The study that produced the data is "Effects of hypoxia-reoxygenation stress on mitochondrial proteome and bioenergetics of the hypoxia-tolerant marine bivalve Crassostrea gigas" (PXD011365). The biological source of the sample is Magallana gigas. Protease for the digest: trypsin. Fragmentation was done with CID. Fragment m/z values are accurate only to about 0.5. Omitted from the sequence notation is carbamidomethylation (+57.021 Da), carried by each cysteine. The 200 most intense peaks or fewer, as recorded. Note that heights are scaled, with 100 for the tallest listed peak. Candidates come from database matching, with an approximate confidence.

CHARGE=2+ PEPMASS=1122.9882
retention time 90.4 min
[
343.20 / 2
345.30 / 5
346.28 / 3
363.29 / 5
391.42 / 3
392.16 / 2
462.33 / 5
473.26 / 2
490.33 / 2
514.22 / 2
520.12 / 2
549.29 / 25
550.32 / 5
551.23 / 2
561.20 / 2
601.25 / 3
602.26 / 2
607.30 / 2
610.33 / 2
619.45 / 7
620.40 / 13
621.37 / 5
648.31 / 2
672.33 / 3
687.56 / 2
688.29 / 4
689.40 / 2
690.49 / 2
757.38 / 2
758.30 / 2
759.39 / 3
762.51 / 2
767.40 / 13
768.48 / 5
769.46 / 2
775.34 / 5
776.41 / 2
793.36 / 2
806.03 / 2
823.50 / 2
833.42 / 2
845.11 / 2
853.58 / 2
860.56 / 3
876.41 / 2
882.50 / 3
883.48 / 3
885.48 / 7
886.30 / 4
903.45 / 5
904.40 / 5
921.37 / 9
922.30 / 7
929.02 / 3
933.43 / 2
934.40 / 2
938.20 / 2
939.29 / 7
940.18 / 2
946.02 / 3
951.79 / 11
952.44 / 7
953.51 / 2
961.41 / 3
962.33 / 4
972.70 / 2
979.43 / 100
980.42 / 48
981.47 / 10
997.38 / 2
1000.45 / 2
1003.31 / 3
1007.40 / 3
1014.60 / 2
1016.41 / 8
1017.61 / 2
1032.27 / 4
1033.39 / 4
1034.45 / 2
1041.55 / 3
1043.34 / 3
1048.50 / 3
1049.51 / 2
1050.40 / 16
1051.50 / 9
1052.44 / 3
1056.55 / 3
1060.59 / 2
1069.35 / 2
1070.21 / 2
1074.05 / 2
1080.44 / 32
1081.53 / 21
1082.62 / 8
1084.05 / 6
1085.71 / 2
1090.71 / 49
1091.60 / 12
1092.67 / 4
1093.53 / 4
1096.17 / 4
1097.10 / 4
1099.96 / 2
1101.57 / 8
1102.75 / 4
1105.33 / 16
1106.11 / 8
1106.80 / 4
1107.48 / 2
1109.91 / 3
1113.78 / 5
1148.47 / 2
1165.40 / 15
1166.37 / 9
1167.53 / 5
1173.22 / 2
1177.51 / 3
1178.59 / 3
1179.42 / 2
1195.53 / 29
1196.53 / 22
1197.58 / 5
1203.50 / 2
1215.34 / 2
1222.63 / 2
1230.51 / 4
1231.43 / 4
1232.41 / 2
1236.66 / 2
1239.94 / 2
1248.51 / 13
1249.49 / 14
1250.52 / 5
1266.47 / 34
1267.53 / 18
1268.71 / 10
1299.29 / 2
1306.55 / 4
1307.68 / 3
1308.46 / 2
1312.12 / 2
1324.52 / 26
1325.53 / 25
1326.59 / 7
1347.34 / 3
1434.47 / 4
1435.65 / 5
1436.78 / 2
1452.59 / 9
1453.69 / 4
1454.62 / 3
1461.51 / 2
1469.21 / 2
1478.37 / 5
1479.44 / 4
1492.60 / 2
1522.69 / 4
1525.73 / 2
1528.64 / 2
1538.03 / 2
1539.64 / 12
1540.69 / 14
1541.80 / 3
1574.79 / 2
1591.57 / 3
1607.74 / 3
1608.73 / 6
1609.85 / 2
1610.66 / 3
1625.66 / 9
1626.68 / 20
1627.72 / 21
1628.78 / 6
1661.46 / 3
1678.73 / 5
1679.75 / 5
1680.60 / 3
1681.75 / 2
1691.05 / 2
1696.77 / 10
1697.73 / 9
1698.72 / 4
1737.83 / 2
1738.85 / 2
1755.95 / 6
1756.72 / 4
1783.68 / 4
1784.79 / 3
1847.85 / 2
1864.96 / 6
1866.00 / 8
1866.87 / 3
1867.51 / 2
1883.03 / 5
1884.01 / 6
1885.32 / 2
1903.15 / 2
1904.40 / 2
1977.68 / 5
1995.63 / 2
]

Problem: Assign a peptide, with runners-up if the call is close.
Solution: VNEFESSQEDTPDFASVESK [near certain]

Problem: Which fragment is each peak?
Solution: 363.29 (y3), 473.26 (b4-17), 490.33 (b4), 549.29 (y5), 550.32 (y5 iso1), 601.25 (b5-18), 620.40 (y6), 621.37 (y6 iso1), 688.29 (b6-18), 689.40 (b6-18 iso1), 767.40 (y7), 768.48 (y7 iso1), 775.34 (b7-18), 793.36 (b7), 882.50 (y8), 921.37 (b8), 922.30 (b8 iso1), 951.79 (y17^2+), 961.41 (y9-18), 979.43 (y9), 980.42 (y9 iso1), 1016.41 (y18^2+), 1050.40 (b9), 1051.50 (b9 iso1), 1080.44 (y10), 1081.53 (y10 iso1), 1148.47 (b10-17), 1165.40 (b10), 1166.37 (b10 iso1), 1177.51 (y11-18), 1178.59 (y11-18 iso1), 1195.53 (y11), 1196.53 (y11 iso1), 1248.51 (b11-18), 1249.49 (b11-17), 1250.52 (b11-17 iso1), 1266.47 (b11), 1267.53 (b11 iso1), 1306.55 (y12-18), 1307.68 (y12-18 iso1), 1324.52 (y12), 1325.53 (y12 iso1), 1435.65 (y13-17), 1436.78 (y13-17 iso1), 1452.59 (y13), 1453.69 (y13 iso1), 1522.69 (y14-17), 1539.64 (y14), 1540.69 (y14 iso1), 1625.66 (b14), 1626.68 (y15), 1627.72 (y15 iso1), 1678.73 (b15-18), 1696.77 (b15), 1697.73 (b15 iso1), 1783.68 (b16), 1784.79 (b16 iso1)

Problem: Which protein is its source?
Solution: Mitochondrial assembly of ribosomal large subunit protein 1 (A0A8W8KZU0), residues 92 to 111.

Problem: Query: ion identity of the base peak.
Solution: The m/z 979.43 peak is y9, meaning the last 9 residues (PDFASVESK), charge 1+.

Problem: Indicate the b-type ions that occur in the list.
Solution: b4, b7, b8, b9, b10, b11, b14, b15 and b16.

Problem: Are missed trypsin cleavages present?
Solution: No site was missed.